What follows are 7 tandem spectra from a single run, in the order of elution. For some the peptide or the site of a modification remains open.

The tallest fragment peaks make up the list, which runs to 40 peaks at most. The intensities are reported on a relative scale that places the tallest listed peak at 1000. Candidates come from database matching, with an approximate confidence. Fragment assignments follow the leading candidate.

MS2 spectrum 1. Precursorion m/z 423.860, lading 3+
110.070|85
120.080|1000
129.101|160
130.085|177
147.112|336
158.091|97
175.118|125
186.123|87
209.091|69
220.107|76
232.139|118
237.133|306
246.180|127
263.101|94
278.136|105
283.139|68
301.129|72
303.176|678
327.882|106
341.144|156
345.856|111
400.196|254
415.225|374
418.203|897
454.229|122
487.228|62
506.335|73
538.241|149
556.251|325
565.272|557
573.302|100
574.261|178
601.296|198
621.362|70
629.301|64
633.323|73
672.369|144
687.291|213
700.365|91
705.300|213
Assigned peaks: y1 175.12 | y2 232.14 | y3 303.18 | y4 418.20 | y5 565.27 | y5++ 283.14 | b2 237.13 | b3 400.20 | b4 487.23 | b5 574.26 | b6 705.30 | y1-NH3 158.09 | b5-H2O 556.25 | b6-H2O 687.29 | int FD 263.10 | int HY 301.13 | Imm-H 110.07 | Imm-F 120.08
Top candidate: VHYSSMFDAGR
P(correct): 99%
Precursor neutral mass: 1268.558 Da

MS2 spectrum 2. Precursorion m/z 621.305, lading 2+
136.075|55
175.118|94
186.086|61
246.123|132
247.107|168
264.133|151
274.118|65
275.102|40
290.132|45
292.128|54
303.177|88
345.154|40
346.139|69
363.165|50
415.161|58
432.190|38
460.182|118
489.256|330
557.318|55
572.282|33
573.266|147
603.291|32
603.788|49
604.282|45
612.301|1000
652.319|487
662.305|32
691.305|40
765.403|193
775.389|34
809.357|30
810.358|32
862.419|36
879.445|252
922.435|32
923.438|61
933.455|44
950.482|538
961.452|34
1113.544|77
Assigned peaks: y1 175.12 | y2 303.18 | y3 489.26 | y4 652.32 | y5 765.40 | y6 879.45 | y7 950.48 | y8 1113.54 | b2 292.13 | b3 363.17 | y6-NH3 862.42 | y7-NH3 933.46 | b2-H2O 274.12 | b2-NH3 275.10 | b3-H2O 345.15 | b3-NH3 346.14 | b4-NH3 460.18 | b5-H2O 572.28 | b5-NH3 573.27 | a2 264.13 | precursor-H2O++ 612.30 | int AN 186.09 | Imm-Y 136.08
Top candidate: QYANLYWQR
P(correct): 99%
Precursor neutral mass: 1240.595 Da

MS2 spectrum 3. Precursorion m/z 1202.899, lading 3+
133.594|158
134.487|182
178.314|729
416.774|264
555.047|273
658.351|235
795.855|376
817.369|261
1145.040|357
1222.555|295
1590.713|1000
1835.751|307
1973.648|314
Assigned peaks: y7 658.35 | y13 1222.56 | y17 1590.71 | y17++ 795.86 | y24++ 1145.04 | b8 817.37
Top candidate: SAQSSLDQPTTTTPQSITTAPAEASSTSSDTGPAGQK
P(correct): 60%
Alternative assignments: something else 40%
Precursor neutral mass: 3605.675 Da

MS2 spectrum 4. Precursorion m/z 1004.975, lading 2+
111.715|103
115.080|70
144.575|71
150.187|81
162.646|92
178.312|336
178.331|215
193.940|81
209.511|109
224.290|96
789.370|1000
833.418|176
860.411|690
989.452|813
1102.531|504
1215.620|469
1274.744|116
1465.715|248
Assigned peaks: y7 789.37 | y8 860.41 | y9 989.45 | y10 1102.53 | y11 1215.62 | y13 1465.72
Top candidate: SVGGGGESYLIEAPSQQDSK
P(correct): 90%
Precursor neutral mass: 2007.935 Da

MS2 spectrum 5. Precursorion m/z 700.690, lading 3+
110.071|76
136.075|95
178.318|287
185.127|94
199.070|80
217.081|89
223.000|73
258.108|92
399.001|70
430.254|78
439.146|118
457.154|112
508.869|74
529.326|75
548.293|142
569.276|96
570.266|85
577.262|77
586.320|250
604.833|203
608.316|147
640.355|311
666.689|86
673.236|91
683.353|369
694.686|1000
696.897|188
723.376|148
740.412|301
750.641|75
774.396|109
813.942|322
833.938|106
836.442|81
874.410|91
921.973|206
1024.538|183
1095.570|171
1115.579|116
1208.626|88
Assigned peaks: y6 586.32 | y7 723.38 | y10 1024.54 | y11 1095.57 | y11++ 548.29 | y12++ 604.83 | y13++ 640.36 | y14++ 696.90 | y15++ 740.41 | y16++ 813.94 | y18++ 921.97 | b2 258.11 | b4-NH3 457.15 | precursor-H2O+++ 694.69 | int LA 185.13 | int ES-H2O 199.07 | int ES 217.08 | Imm-H 110.07
Top candidate: QESEFSLALASTLHPDGVAK
P(correct): 99%
Precursor neutral mass: 2099.048 Da

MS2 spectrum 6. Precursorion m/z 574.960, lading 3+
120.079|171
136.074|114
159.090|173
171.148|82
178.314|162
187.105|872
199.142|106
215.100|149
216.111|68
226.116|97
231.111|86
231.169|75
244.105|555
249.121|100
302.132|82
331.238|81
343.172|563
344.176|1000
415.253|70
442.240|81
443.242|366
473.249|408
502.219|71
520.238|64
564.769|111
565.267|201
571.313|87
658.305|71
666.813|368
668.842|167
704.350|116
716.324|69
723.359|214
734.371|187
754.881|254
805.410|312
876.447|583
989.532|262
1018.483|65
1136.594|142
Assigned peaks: y5 571.31 | y6 734.37 | y7 805.41 | y8 876.45 | y9 989.53 | y10 1136.59 | y12++ 668.84 | y14++ 754.88 | b2 215.10 | a2 187.11 | int TAE 302.13 | Imm-F 120.08 | Imm-Y 136.07
Top candidate: DVTAEAFIAAYSSHLK
P(correct): 99%
Precursor neutral mass: 1721.858 Da

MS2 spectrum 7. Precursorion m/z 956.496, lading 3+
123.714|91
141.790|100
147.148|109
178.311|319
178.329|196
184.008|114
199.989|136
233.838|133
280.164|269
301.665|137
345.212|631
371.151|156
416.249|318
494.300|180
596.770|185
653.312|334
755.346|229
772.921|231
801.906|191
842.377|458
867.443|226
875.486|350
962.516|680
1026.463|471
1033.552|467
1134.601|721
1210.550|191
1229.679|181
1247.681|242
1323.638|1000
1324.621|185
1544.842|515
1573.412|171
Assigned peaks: y3 345.21 | y4 416.25 | y9 875.49 | y10 962.52 | y11 1033.55 | y12 1134.60 | y13 1247.68 | y16 1544.84 | y16++ 772.92 | b6 755.35 | b7 842.38 | b9 1026.46 | b11 1210.55 | b12 1323.64 | b16++ 867.44 | y13-H2O 1229.68 | b11-H2O++ 596.77 | b12-H2O++ 653.31 | b15-H2O++ 801.91
Top candidate: RSNYYASPSPSLPSLLTASTSSLAAPTK
P(correct): 90%
Protein match: BY PROTMAP: gi|472582346|gb|EMS20038.1| cytosolic Fe-S cluster assembly factor NAR1 [Rhodosporidium toruloides NP11] gi|647400251|emb|CDR45544.1| RHTO0S11e01816g1_1 [Rhodosporidium toruloides] (FGENESH: predicted gene_3.64, A0A0K3CAS8); Species: Rhodotorula toruloides; Precursor neutral mass: 2866.466 Da

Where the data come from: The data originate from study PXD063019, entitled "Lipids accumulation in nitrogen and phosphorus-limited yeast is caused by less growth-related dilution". The study covers Yarrowia lipolytica and Rhodotorula toruloides. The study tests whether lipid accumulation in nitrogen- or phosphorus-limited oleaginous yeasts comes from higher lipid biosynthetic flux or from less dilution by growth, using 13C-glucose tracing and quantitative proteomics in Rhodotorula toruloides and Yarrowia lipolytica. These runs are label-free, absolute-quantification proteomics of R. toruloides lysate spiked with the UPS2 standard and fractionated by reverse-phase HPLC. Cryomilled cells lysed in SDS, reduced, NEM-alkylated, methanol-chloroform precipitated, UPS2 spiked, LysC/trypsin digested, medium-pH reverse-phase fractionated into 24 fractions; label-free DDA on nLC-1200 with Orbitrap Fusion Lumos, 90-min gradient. Sample conditions: strain: IFO0880; material: cells; method: label-free data-dependent acquisition, Orbitrap Fusion Lumos. Protease used: trypsin. Spectra were acquired by HCD fragmentation.